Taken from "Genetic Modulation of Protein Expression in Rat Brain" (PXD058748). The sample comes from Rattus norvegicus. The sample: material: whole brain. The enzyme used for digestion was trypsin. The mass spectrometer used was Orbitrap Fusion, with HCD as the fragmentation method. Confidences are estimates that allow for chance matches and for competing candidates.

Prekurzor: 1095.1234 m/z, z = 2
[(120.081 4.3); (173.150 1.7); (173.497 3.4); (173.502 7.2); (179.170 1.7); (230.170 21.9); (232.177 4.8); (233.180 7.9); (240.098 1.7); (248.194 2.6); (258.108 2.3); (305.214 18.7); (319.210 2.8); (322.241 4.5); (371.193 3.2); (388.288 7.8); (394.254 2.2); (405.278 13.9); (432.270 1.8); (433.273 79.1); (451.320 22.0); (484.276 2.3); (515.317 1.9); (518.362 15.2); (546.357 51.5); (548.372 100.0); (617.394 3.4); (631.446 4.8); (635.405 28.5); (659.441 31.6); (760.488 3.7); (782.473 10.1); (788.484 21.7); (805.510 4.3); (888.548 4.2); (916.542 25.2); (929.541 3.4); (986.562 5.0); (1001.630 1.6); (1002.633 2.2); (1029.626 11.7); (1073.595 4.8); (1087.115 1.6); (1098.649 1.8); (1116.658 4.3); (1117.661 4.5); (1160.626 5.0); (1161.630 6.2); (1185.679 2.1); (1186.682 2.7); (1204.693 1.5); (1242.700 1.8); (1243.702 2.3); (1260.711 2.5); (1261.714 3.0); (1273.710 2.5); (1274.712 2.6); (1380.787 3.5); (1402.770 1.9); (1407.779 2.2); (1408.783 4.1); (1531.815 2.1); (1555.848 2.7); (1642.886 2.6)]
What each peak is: 451.320 (y1) | 548.372 (y2) | 635.405 (y3) | 782.473 (y4) | 929.541 (y5) | 986.562 (y6) | 1073.595 (y7) | 1160.626 (y8) | 1273.710 (y9) | 433.273 (b1) | 546.357 (b2) | 659.441 (b3) | 788.484 (b4) | 916.542 (b5) | 1029.626 (b6) | 1116.658 (b7) | 1260.711 (b9) | 1407.779 (b10) | 617.394 (y3-H2O) | 1098.649 (b7-H2O) | 1185.679 (b8-H2O) | 1242.700 (b9-H2O) | 405.278 (a1) | 518.362 (a2) | 631.446 (a3) | 760.488 (a4) | 888.548 (a5) | 1001.630 (a6) | 240.098 (EQ-H2O internal) | 258.108 (EQ internal) | 371.193 (IEQ internal) | 484.276 (IIEQ internal) | 120.081 (immonium F) | 305.214 (tag ion) | 1117.661 (b7 isotope) | 1161.630 (y8 isotope) | 1186.682 (b8-H2O isotope) | 1243.702 (b9-H2O isotope) | 1261.714 (b9 isotope) | 1274.712 (y9 isotope)
Call: (+304.21)-QIIEQLSSGFFSPK(+304.21)
Estimated probability: 0.99
Chemical formula: C89[13C]14H163N19[15N]4O28 | Calculated monoisotopic mass: 2188.2389 Da | Error: -3.0 ppm | Bond coverage: 13 of 13 | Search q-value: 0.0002